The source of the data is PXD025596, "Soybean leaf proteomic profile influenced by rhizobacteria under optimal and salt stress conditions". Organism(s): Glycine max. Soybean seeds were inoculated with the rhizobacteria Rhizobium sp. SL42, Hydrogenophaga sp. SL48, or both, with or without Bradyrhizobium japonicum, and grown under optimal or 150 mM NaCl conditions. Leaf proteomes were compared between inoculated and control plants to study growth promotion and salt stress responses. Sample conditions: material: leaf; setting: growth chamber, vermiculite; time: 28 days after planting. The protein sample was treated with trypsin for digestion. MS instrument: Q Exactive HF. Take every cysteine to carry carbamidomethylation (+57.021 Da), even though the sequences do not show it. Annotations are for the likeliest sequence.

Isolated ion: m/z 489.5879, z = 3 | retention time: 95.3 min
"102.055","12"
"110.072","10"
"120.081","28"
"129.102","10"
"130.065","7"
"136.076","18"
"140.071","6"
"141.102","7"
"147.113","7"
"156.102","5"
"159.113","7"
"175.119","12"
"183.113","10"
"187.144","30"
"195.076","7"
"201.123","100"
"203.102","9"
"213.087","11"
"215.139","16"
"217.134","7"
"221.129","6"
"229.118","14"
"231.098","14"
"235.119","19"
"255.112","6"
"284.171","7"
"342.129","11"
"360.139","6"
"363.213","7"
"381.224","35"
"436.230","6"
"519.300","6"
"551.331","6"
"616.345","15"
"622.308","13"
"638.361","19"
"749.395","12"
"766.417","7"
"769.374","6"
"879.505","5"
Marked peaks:
102.06  immonium E
110.07  immonium H
129.10  y1-18
147.11  y1
201.12  a2
203.10  internal ET-28
213.09  internal ET-18
229.12  b2
231.10  internal ET
235.12  internal PH
284.17  y2
342.13  internal ETE-18
360.14  internal ETE
363.21  y3-18
381.22  y3
551.33  y5
638.36  y6
749.40  y7-17
766.42  y7
879.51  y8
Best match: DLETEIQSGLPHK
Confidence: 0.99
Other contenders: none
Modifications: none; Backbone bonds with an ion: 8 of 12; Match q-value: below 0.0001; From protein: Uncharacterized protein (PIP2-8, A0A0R0EPA1); Position in protein: 4-16; Organism: Glycine max; Observed mass: 1465.742 Da; Order not fixed by the main ion series: D1-L2, E3-E5, G9-L10